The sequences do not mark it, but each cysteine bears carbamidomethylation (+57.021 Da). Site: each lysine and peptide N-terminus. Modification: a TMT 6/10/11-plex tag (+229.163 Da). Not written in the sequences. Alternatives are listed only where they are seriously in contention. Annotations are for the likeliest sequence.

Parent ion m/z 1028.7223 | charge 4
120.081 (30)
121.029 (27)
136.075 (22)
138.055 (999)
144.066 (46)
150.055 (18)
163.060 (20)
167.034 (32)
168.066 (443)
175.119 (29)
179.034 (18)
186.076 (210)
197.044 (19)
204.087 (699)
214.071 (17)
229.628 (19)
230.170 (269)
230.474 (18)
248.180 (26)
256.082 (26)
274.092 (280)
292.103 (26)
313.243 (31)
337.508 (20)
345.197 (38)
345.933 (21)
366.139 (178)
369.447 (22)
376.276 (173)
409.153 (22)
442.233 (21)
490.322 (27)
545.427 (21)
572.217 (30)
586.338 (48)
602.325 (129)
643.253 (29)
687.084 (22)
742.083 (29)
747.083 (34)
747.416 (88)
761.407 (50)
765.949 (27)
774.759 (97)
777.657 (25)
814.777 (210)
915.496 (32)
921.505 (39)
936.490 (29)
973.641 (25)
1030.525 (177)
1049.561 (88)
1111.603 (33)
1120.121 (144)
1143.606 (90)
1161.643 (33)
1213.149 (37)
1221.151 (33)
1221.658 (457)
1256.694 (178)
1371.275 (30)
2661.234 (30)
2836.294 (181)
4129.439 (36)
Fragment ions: 138.055 [HexNAc fragment], 144.066 [HexNAc fragment], 168.066 [HexNAc-2H2O], 186.076 [HexNAc-H2O], 204.087 [HexNAc], 230.170 [tag ion], 274.092 [NeuAc-H2O], 292.103 [NeuAc], 345.197 [b1], 366.139 [HexHexNAc], 376.276 [y1], 490.322 [y2], 586.338 [b3], 747.083 [Y0^3], 747.416 [Y0^3 isotope], 761.407 [b11^2], 814.777 [Y1^3], 915.496 [b6], 936.490 [Y3^3], 1030.525 [b7], 1120.121 [Y0^2], 1143.606 [b8], 1221.658 [Y1^2], 1256.694 [b9]
Candidate: DLQSLEDILHQVEN[Glycan:HexNAc3Hex6NeuAc1]K, 0.90
PTMs: an N-glycan of composition HexNAc3Hex6NeuAc1 on N14; Mass error: -4.0 ppm; Backbone bonds with an ion: 9 of 14; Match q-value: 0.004; From protein: Fibrinogen gamma chain (FGG, P02679); Position in protein: 65-79; Neutral mass: 4110.860 Da; Order taken from the database: L2-Q3, S4-E6, H10-Q11, V12-E13

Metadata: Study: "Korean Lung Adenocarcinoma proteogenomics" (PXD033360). The sample originates from Homo sapiens. Recorded for this sample: material: lung tissue; clinical group: never-smoker lung adenocarcinoma without EGFR or ALK alteration; extract: tryptic peptides, high-pH reversed-phase fraction, global proteome; fraction: 12. Digestion of the proteins employed trypsin. Acquisition: HCD on Q Exactive.